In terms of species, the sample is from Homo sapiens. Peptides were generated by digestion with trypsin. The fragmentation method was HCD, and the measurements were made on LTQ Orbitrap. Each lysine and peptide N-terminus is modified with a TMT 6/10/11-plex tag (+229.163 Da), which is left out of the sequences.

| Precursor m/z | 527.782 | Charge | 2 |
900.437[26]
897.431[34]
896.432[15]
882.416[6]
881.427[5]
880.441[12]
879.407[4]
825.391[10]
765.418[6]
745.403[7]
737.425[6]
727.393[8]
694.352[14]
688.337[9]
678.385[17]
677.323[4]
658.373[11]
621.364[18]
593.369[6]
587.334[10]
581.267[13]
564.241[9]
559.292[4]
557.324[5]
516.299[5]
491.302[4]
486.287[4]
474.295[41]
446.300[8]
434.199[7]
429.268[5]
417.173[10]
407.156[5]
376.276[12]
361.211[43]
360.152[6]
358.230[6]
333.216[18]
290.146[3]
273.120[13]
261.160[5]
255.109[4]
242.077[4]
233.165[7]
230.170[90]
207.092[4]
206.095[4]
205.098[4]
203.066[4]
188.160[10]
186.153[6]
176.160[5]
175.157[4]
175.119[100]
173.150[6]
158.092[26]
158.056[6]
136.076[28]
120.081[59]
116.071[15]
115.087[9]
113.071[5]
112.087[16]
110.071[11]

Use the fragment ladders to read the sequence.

The precursor's neutral mass is 1053.549 Da, given m/z 527.782 and charge 2+.

With water plus a proton (19.018) as the starting point, the y ladder from the C-terminus reads:
y1 175.119: +156.101 = R
y2 290.146: +115.027 = D
y4 434.199: +144.053 = a gap, perhaps G + S
y5 581.267: +147.068 = F
y6 694.352: +113.085 = L/I
Gap between the last y ion and the whole peptide (MH+): 360.20 = M with the terminal +229.16

Starting from a proton (1.007), the b series reads from the N-terminus:
b1 361.211: +360.204 = M with the terminal +229.16
b2 474.295: +113.084 = L/I
b3 621.364: +147.069 = F
b4 678.385: +57.021 = G
b5 765.418: +87.033 = S
b6 880.441: +115.023 = D
Difference between MH+ less water and the last b ion: 156.11 = R

The matching sequence is MLFGSDR, which has a calculated mass of 1053.548 Da. The mass differences alone cannot distinguish L from I.

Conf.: 0.99
Peak identities: Imm-R-NH3 112.087, Imm-F 120.081, y1-NH3 158.092, y1 175.119, int SD 203.066, int FG 205.098, whole tag 230.170, int LF-CO 233.165, int LF 261.160, y2-NH3 273.120, y2 290.146, a1 333.216, y3-NH3 360.152, b1 361.211, int FGSD 407.156, y4-NH3 417.173, y4 434.199, a2 446.300, b2 474.295, y5-NH3 564.241, y5 581.267, a3 593.369, b3 621.364, y6-NH3 677.323, b4 678.385, y6 694.352, a5 737.425, b5 765.418, b6 880.441